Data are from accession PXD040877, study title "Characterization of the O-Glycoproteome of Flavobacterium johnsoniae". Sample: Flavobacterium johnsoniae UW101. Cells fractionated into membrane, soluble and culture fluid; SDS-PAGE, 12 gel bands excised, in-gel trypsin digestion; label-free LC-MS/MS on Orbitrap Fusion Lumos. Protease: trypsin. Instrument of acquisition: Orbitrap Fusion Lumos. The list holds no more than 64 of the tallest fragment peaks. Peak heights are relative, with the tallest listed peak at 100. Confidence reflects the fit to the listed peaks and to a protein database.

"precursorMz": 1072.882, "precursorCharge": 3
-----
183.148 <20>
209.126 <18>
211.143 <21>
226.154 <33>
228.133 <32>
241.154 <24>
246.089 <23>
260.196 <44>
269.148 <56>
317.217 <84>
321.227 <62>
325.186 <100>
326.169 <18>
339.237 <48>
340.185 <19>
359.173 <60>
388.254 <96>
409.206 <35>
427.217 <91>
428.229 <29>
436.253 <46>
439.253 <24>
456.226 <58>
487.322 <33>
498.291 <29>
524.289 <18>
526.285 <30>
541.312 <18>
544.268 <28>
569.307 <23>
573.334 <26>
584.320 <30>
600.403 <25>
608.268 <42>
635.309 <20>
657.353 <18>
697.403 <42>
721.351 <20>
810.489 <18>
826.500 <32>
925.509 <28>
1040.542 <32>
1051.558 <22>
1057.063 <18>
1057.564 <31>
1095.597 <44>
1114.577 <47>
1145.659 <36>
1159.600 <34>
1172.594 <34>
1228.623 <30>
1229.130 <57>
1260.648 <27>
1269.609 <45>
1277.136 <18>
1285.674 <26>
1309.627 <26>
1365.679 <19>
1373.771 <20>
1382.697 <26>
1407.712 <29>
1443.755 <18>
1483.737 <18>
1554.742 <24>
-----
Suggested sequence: KPLNMILDDGGDLTNM[Oxidation]VIDRYPELVAGIK
ID confidence: 99%
Modified residues: oxidation on M16; Molecular formula: C141H234N36O45S2; Calculated monoisotopic mass: 3215.6570 Da; Intensity explained: 58%; Backbone bonds with an ion: 18 of 28; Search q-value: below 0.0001; Protein match: Adenosylhomocysteinase (ahcY, A5FJK3); Residues: 129-157; Taxon: Flavobacterium johnsoniae; Order not shown by the fragments: K1-P2, N4-M5, G10-D12, N15-V17, I18-D19, R20-Y21, P22-E23, I28-K29
Ions assigned: 183.148 internal PL-CO, 209.126 b2-NH3, 211.143 internal PL, 226.154 b2, 228.133 internal LN, 246.089 internal NM, 260.196 y2, 317.217 y3, 321.227 b3-H2O, 325.186 internal PLN, 339.237 b3, 340.185 internal PEL, 359.173 internal LNM, 388.254 y4, 436.253 b4-NH3, 439.253 internal PELV, 456.226 internal PLNM, 487.322 y5, 569.307 internal PLNMI, 573.334 y10^2+, 584.320 b5, 600.403 y6, 635.309 b12^2+, 697.403 b6, 810.489 b7, 826.500 y8, 925.509 b8, 1040.542 b9, 1051.558 precursor-CH4SO^3+, 1145.659 y10, 1269.609 b12, 1365.679 b24^2+, 1373.771 y12, 1382.697 b13, 1483.737 b14